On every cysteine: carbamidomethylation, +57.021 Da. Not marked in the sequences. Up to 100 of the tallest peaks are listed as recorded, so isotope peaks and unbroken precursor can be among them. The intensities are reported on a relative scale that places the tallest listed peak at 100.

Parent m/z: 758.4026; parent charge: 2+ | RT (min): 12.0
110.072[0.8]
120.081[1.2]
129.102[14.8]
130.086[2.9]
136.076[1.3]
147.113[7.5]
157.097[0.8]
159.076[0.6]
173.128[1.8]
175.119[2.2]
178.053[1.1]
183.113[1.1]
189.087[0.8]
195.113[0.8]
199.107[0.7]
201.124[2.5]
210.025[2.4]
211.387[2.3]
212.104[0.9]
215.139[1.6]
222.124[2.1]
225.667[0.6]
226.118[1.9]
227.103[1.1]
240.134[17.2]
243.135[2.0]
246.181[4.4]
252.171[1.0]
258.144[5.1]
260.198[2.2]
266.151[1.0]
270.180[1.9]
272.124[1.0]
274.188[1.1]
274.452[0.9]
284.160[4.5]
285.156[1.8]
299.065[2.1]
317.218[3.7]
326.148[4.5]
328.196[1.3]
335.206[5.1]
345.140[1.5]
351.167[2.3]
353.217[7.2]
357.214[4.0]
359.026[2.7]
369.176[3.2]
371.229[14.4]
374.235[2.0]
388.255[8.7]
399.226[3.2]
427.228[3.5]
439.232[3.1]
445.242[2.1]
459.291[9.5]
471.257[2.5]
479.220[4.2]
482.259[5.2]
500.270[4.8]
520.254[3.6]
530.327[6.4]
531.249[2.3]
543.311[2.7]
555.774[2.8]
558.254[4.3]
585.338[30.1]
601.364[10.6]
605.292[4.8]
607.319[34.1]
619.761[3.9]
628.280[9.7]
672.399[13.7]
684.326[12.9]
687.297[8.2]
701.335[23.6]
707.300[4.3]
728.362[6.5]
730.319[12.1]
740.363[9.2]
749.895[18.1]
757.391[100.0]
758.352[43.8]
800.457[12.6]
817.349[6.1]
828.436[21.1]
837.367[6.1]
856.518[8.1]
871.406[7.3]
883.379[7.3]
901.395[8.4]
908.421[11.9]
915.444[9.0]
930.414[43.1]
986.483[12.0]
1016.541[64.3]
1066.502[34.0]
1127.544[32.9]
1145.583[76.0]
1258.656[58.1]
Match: EKLESEQAAAAAAVK, probability 99%
Mods: none | Formula: C64H110N18O24 | Calculated mass: 1514.7940 Da | Intensity explained: 41% | Measured neutral mass: 1514.791 Da | Stretches of unproven order: E1-K2, S5-E6
Matched peaks:
m/z 129.102: y1-H2O
m/z 130.086: y1-NH3
m/z 147.113: y1
m/z 215.139: internal-LE-CO
m/z 240.134: b2-H2O
m/z 243.135: internal-LE
m/z 246.181: y2
m/z 258.144: b2
m/z 285.156: internal-AAAA
m/z 317.218: y3
m/z 328.196: y8-NH3^2+
m/z 345.140: internal-SEQ
m/z 353.217: b3-H2O
m/z 371.229: b3
m/z 388.255: y4
m/z 459.291: y5
m/z 482.259: b4-H2O
m/z 500.270: b4
m/z 520.254: b10-H2O^2+
m/z 530.327: y6
m/z 555.774: b11-H2O^2+
m/z 601.364: y7
m/z 672.399: y8
m/z 749.895: p-NH3^2+
m/z 800.457: y9
m/z 915.444: b8
m/z 986.483: b9
m/z 1016.541: y11
m/z 1145.583: y12
m/z 1258.656: y13

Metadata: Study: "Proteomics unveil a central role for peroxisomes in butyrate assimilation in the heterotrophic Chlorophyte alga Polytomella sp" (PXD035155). Source organism: Polytomella sp. SAG 198.80. The sample: strain: SAG 198.80; material: cells; medium: HBP medium with butyrate (1 gC/L); time: exponential growth phase. The enzyme used for digestion was trypsin. Instrument of acquisition: Q Exactive HF.